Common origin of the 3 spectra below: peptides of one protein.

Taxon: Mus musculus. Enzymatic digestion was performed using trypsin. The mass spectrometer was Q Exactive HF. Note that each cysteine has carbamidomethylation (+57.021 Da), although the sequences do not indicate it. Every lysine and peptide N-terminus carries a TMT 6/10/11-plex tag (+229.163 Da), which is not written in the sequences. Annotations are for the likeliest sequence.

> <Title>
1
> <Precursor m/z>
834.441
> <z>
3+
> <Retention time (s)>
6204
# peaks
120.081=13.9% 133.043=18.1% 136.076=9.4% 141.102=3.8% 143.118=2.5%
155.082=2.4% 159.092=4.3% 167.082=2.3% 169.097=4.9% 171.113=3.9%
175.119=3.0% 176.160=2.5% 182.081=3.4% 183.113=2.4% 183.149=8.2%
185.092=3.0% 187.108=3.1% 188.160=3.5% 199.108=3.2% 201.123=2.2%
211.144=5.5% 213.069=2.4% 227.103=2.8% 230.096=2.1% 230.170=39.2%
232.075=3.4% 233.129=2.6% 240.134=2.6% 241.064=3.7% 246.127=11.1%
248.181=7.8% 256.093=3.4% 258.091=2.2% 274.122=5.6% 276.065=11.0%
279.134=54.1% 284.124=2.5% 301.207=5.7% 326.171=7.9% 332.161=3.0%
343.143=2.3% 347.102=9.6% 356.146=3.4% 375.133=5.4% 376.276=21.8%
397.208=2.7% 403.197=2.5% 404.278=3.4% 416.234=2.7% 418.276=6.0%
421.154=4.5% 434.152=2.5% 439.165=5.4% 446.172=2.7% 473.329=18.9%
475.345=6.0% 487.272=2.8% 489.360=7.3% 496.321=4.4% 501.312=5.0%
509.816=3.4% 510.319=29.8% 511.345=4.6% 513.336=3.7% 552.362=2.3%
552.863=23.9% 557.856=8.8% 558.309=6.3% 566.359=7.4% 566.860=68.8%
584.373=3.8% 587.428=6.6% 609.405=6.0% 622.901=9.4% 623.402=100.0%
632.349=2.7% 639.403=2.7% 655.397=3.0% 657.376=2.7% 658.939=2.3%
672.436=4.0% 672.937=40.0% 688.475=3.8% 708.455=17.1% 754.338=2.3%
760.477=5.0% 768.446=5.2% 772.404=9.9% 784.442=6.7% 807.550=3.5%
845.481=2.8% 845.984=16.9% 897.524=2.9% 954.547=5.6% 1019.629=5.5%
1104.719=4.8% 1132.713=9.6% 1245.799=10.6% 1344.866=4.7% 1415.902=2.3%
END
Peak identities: 623.402 (b7++), 566.860 (b6++), 279.134 (y2), 672.937 (b8++), 230.170 (cleaved tag), 510.319 (b5++), 133.043 (Imm-C(cam)), 708.455 (b9++), 845.984 (b11++), 120.081 (Imm-F), 246.127 (internal-CL-CO), 276.065 (internal-CD), 1245.799 (b7), 1132.713 (b6), 347.102 (internal-ACD), 136.076 (Imm-Y), 557.856 (b6-H2O++), 587.428 (b1), 418.276 (b3++), 274.122 (internal-CL), 1019.629 (b5), 439.165 (y3), 375.133 (internal-CDV), 501.312 (b5-H2O++), 1104.719 (a6), 1344.866 (b8), 421.154 (y3-H2O), 171.113 (internal-VA), 688.475 (b2), 807.550 (a3), 232.075 (internal-AC), 182.081 (y1), 332.161 (internal-FPS), 185.092 (internal-PS), 446.172 (internal-VACD), 434.152 (internal-CLC), 143.118 (internal-VA-CO), 183.113 (internal-SL-H2O), 1415.902 (b9), 167.082 (internal-PS-H2O), 258.091 (internal-CP), 201.123 (internal-SL), 230.096 (internal-CP-CO)
Peptide: KTFPSLLVACDVCLCPY [99%]

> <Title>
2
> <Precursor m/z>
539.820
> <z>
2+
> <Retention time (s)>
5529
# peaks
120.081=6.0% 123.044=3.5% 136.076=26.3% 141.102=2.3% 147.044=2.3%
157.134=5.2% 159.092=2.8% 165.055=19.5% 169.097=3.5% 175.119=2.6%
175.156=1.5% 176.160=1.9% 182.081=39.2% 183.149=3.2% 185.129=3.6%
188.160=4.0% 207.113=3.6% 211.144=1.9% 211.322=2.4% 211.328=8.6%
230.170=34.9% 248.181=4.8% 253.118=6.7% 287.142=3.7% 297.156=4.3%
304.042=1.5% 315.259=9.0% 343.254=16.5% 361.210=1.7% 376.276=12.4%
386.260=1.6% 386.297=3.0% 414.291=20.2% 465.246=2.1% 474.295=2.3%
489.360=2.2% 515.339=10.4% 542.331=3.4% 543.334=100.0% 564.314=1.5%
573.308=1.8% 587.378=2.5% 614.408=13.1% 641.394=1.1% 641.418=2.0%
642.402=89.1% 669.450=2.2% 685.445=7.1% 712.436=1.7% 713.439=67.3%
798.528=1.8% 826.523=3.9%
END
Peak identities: 543.334 (b3), 642.402 (b4), 713.439 (b5), 182.081 (y1), 230.170 (cleaved tag), 136.076 (Imm-Y), 414.291 (b2), 343.254 (b1), 614.408 (a4), 515.339 (a3), 315.259 (a1), 685.445 (a5), 253.118 (y2), 157.134 (internal-AL-CO), 826.523 (b6), 185.129 (internal-AL), 386.297 (a2), 798.528 (a6)
Peptide: LAEVALAY [99%]

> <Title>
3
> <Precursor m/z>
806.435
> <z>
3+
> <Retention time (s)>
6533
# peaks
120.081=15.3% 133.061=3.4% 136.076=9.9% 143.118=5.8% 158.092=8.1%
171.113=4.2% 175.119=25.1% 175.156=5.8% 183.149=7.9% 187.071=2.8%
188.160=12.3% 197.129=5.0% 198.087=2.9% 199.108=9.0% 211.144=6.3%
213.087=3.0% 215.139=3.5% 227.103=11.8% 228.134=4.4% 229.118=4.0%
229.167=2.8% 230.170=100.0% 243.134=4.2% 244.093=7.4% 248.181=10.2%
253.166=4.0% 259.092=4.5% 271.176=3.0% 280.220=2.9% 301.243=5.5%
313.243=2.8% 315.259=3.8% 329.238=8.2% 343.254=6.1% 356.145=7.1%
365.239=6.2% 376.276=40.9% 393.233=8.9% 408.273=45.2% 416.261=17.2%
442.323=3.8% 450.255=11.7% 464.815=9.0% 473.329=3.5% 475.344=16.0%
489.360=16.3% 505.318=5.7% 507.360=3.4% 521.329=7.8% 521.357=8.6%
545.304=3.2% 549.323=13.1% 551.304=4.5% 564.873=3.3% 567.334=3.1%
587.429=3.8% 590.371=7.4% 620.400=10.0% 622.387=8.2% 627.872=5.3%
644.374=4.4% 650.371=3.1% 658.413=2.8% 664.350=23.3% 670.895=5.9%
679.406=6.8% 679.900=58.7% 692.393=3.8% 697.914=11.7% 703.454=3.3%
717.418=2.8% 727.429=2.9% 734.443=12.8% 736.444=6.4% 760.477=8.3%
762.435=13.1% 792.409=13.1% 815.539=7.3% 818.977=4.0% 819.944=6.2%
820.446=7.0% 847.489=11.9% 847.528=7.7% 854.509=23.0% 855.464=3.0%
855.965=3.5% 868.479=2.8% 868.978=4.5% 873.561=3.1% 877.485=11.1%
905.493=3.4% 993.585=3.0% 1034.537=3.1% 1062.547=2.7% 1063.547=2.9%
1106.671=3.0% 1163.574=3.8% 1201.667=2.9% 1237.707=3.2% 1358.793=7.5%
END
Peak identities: 230.170 (cleaved tag), 175.119 (y1), 664.350 (b4), 854.509 (y8), 416.261 (y4), 549.323 (b3), 792.409 (b5), 450.255 (b2), 877.485 (y15++), 136.076 (Imm-Y), 393.233 (b1), 158.092 (y1-NH3), 521.329 (a3), 365.239 (a1), 627.872 (y11++), 868.978 (y15-NH3++), 644.374 (y6), 1163.574 (b8), 692.393 (y12++), 905.493 (b6), 545.304 (y5), 1237.707 (y11-NH3), 1034.537 (b7), 271.176 (y2-NH3), 993.585 (y9-NH3), 1106.671 (y10-NH3), 868.479 (y15-H2O++)
Peptide: YGVN[Deamidated]QLEEMLRPLVEAGLR [90%]

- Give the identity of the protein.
  Delta-aminolevulinic acid dehydratase (Alad, P10518).

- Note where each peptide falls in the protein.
  YGVNQLEEMLRPLVEAGLR (56-74), KTFPSLLVACDVCLCPY (110-126), LAEVALAY (150-157).

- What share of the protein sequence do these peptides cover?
  44 out of 330 residues (13%).